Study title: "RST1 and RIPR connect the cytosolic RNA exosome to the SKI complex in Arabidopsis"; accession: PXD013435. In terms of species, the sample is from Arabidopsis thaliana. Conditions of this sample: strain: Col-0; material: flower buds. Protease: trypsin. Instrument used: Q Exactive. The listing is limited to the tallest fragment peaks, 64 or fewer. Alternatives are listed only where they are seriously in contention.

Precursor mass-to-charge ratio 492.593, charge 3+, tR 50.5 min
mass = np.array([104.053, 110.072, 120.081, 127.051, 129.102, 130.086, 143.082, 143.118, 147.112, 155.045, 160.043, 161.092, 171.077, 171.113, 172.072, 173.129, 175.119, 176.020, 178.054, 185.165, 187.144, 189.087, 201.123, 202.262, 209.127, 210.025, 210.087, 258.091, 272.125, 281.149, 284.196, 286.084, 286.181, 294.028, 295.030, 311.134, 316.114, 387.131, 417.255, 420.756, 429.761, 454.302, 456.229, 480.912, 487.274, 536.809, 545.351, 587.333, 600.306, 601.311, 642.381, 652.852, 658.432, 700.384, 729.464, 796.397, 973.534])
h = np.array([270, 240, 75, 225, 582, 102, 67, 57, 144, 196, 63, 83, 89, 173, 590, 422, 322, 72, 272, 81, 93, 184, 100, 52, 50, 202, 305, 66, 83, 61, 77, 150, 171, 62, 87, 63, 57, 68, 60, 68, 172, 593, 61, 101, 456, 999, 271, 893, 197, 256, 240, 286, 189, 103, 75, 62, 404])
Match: GNMTVDEALKNKR
Assignment confidence: high
Alternatives: none in contention
Chemical formula: C60H106N20O21S; Monoisotopic mass: 1474.7562 Da; Matched intensity: 52%; Backbone bonds with an ion: 10 of 12
Peak labels:
y1: 175.119
y3: 417.255
y4: 545.351
y5: 658.432
y6: 729.464
y7++: 429.761
y8: 973.534
y8++: 487.274
y9++: 536.809
y10++: 587.333
y11++: 652.852
b2: 172.072
y7-H2O++: 420.756
b2-NH3: 155.045
b3-NH3: 286.084
b4-NH3: 387.131
TV-CO internal: 173.129
TV internal: 201.123
DEA internal: 316.114
imm(M): 104.053